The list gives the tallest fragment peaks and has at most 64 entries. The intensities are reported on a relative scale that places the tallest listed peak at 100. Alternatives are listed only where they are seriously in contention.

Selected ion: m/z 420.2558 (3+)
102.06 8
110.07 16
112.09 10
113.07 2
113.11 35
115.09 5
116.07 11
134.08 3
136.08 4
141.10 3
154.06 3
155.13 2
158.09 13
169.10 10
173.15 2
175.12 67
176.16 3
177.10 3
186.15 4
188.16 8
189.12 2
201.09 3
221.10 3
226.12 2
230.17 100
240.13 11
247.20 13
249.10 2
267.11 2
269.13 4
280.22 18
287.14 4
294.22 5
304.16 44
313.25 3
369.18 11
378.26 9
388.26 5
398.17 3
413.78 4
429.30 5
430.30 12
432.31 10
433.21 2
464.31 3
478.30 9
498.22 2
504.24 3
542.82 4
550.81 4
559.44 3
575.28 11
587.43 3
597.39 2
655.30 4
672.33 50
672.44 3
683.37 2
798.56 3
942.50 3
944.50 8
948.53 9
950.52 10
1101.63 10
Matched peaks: 175.12 -> y1 +R | 304.16 -> y2 +E | 433.21 -> y3 +E | 504.24 -> y4 +A | 575.28 -> y5 +A | 672.33 -> y6 +P | 587.43 -> b1 +[+229.1629]-K[+229.1629] | 294.22 -> b1²⁺ | 378.26 -> b3²⁺ +PA | 413.78 -> b4²⁺ +A | 478.30 -> b5²⁺ +E | 542.82 -> b6²⁺ +E | 158.09 -> y1-NH3 | 287.14 -> y2-NH3 | 655.30 -> y6-NH3 | 240.13 -> int. PAA | 369.18 -> int. PAAE | 498.22 -> int. PAAEE | 102.06 -> imm(E) | 112.09 -> imm(R-NH3) | 230.17 -> cleaved tag
Matches:
* [+229.1629]-K[+229.1629]PAAEER (prob. 0.95)
PTMs: a TMT 6/10/11-plex tag on the N-terminus and a TMT 6/10/11-plex tag on K1
Formula: C49[13C]8H97N13[15N]2O16
Matched intensity: 59%
Backbone bonds with an ion: 6 of 6
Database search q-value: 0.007
Species: Homo sapiens
Neutral mass: 1257.746 Da
Residues whose order the peaks leave open: none

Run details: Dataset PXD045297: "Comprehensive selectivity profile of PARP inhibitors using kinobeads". The sample was obtained from Homo sapiens. Proteins were subjected to digestion with trypsin.